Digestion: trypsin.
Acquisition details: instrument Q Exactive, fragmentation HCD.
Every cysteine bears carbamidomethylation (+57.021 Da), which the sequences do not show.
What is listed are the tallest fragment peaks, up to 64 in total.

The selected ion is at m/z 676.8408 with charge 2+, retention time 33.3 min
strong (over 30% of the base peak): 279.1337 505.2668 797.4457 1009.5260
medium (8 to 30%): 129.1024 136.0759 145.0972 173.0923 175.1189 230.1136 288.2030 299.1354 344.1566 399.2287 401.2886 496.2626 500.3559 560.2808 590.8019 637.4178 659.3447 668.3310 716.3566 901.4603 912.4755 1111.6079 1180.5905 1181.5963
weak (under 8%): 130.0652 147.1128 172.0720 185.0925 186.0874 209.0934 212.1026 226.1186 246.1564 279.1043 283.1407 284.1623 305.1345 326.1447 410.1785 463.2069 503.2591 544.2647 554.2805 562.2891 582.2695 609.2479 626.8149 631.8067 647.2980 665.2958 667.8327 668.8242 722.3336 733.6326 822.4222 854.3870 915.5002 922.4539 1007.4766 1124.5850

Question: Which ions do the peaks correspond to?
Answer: 175.1189 y1 +R; 288.2030 y2 +L; 401.2886 y3 +I; 500.3559 y4 +V; 637.4178 y5 +H; 797.4457 y6 +C; 399.2287 y6^2; 912.4755 y7 +D; 1009.5260 y8 +P; 505.2668 y8^2; 562.2891 y9^2 +N; 1180.5905 y10 +G; 590.8019 y10^2; 173.0923 b2 +TA; 230.1136 b3 +G; 344.1566 b4 +N; 496.2626 y8-18^2; 212.1026 b3-18; 326.1447 b4-18; 145.0972 a2; 667.8327 p-18^2; 668.3310 p-17^2; 172.0720 internal GN; 609.2479 internal PDCHV; 722.3336 internal PDCHVI; 1181.5963 y10 isotope

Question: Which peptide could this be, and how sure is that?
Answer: TAGNPDCHVILR (near certain, 99%)

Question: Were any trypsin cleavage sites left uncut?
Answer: None.

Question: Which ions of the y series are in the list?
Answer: y1, y2, y3, y4, y5, y6, y7, y8, y9 and y10.

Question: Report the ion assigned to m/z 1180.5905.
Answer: m/z 1180.5905 = y10; the last 10 residues (GNPDCHVILR), charge 1+.